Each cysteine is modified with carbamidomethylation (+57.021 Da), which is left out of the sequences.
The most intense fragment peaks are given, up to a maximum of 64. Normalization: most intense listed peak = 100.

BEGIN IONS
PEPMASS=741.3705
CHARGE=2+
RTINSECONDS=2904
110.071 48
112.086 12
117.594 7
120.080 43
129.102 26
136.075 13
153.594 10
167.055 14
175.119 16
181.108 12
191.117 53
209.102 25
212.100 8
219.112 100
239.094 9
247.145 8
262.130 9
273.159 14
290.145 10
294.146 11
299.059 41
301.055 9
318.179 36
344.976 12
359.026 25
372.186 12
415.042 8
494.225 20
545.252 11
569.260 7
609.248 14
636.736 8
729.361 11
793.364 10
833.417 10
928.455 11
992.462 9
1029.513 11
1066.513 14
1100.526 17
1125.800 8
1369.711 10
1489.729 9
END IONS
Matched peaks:
294.146: y(2) +M(ox)K
494.225: y(4) +AE
609.248: y(5) +D
793.364: y(7) +AL
992.462: y(9) +AQ
219.112: b(2) +AF
318.179: b(3) +V
129.102: y(1)-H2O
545.252: y(5)-CH4SO
1029.513: y(10)-CH4SO
191.117: a(2)
372.186: ATAQ internal
120.080: immonium F
Best match: AFVATAQALDAEM(ox)K
Estimated probability: 90%
Modifications: oxidation on M13
Chemical formula: C64H104N16O22S
Precursor error: +2.2 ppm
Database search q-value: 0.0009
Protein: Adenosylcobinamide kinase (cobP, A0A0K2GAN4)
Position in protein: 34-47
Organism: Nitrospira moscoviensis
Measured neutral mass: 1480.726 Da
Residues whose order the peaks leave open: A1-F2, A4-T5, A6-Q7, A8-L9, A11-E12, M13-K14

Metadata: Material from Nitrospira moscoviensis was analysed. Sample details: run type: fraction series; strain: M-1; genome: NZ_CP011801.1; material: cells; medium: NOB mineral salts medium with nitrite; setting: membrane bioreactor, steady state; extract: soluble protein fraction, high pH reversed-phase fractionated; fraction: high pH fraction 4. Proteolytic enzyme: trypsin. What were the spectra measured on? Q Exactive.